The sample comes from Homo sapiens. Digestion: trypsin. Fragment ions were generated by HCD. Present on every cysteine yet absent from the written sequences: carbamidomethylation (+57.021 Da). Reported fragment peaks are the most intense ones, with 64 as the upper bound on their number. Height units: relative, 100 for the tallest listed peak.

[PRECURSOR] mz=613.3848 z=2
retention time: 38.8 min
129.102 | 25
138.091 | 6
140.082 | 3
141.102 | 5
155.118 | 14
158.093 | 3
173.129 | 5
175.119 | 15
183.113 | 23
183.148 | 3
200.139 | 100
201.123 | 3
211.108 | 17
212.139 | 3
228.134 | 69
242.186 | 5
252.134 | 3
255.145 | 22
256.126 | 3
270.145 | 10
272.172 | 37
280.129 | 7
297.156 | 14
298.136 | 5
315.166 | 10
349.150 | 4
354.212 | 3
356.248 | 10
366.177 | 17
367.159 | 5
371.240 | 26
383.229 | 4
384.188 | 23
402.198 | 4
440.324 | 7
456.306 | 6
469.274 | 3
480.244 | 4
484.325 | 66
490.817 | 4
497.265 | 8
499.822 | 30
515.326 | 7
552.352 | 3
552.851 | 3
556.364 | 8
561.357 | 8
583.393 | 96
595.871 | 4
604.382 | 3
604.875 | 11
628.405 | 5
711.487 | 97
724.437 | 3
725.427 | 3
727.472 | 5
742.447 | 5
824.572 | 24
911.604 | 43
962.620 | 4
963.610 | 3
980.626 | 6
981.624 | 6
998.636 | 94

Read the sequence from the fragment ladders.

The neutral mass calculated from the precursor m/z 613.3848 and charge 2+ is 1224.755 Da.

With water plus a proton (19.018) as the starting point, the y ladder from the C-terminus reads:
y1 175.119: +156.101 = R
y2 272.172: +97.053 = P
y3 371.240: +99.068 = V
y4 484.325: +113.085 = L/I
y5 583.393: +99.068 = V
y6 711.487: +128.094 = K
y7 824.572: +113.085 = L/I
y8 911.604: +87.032 = S
y9 998.636: +87.032 = S
Spacing between the final y ion and MH+: 227.13 = tentatively A + R, or L/I + N, or Q + V, order unknown

Series: b; read from: N-terminus; start: a proton (1.007):
b2 228.134: +227.127 = tentatively A + R, or L/I + N, or Q + V, order unknown
b3 315.166: +87.032 = S
b4 402.198: +87.032 = S
b 742.447: +340.249 = a gap, not read here

These singly charged ions give only part of the sequence: [gap 227.127]SSLKVLVPR. L is written for L/I.

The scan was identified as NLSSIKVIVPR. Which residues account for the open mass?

227.127 Da is NL, whose residues add up to 227.127.
The peptide's calculated mass is 1224.755 Da.

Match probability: 99%
Matched peaks:
- 158.093: y1-NH3
- 173.129: int. LS-CO
- 175.119: y1
- 183.113: int. LS-H2O
- 200.139: a2
- 201.123: int. LS
- 211.108: b2-NH3
- 228.134: b2
- 242.186: int. IK
- 255.145: y2-NH3
- 272.172: y2
- 297.156: b3-H2O
- 298.136: b3-NH3
- 315.166: b3
- 354.212: y3-NH3
- 356.248: y6²⁺
- 371.240: y3
- 384.188: b4-H2O
- 402.198: b4
- 440.324: int. KVIV
- 456.306: y8²⁺
- 484.325: y4
- 490.817: y9-H2O²⁺
- 499.822: y9²⁺
- 556.364: y10²⁺
- 583.393: y5
- 604.382: parent-H2O²⁺
- 604.875: parent-NH3²⁺
- 711.487: y6
- 724.437: b7-H2O
- 742.447: b7
- 824.572: y7
- 911.604: y8
- 980.626: y9-H2O
- 981.624: y9-H2O 13C
- 998.636: y9